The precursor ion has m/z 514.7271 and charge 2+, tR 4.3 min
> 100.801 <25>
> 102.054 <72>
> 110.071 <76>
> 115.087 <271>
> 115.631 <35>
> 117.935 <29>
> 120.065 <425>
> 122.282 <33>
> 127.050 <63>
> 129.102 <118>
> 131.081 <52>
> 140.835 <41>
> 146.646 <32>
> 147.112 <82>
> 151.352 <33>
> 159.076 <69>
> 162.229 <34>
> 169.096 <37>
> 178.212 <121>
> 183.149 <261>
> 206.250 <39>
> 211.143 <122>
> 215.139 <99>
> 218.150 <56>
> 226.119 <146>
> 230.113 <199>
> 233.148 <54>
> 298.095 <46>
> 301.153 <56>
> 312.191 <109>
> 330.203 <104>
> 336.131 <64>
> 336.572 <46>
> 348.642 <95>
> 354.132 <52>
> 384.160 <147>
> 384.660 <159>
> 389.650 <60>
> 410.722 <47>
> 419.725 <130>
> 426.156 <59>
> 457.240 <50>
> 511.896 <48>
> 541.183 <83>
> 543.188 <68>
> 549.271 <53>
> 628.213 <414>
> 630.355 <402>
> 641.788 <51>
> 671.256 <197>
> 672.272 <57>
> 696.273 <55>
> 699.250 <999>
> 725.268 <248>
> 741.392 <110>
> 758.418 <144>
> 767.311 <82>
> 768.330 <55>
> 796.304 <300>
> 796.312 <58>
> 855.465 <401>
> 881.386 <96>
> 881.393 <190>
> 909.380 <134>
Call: ASDC[Carbamidomethyl]HGAPLT 0.99
Modified residues: carbamidomethylation on C4; Theoretical neutral mass: 1027.4393 Da; Precursor mass error: +0.3 ppm; Neutral mass: 1027.440 Da
Assigned peaks: 699.250 b7, 120.065 y1, 628.213 b6, 796.304 b8, 671.256 a7, 881.393 a9, 226.119 int GAP, 909.380 b9, 312.191 y3-18, 330.203 y3, 215.139 y2-18, 110.071 H immonium, 102.054 y1-18, 159.076 b2, 389.650 b8-18^2+, 426.156 int C[Carbamidomethyl]HGA, 233.148 y2, 131.081 a2

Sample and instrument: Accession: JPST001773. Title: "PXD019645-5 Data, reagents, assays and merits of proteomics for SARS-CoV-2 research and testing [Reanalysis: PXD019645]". The sample was digested using trypsin. Analysis was carried out on Orbitrap Fusion Lumos.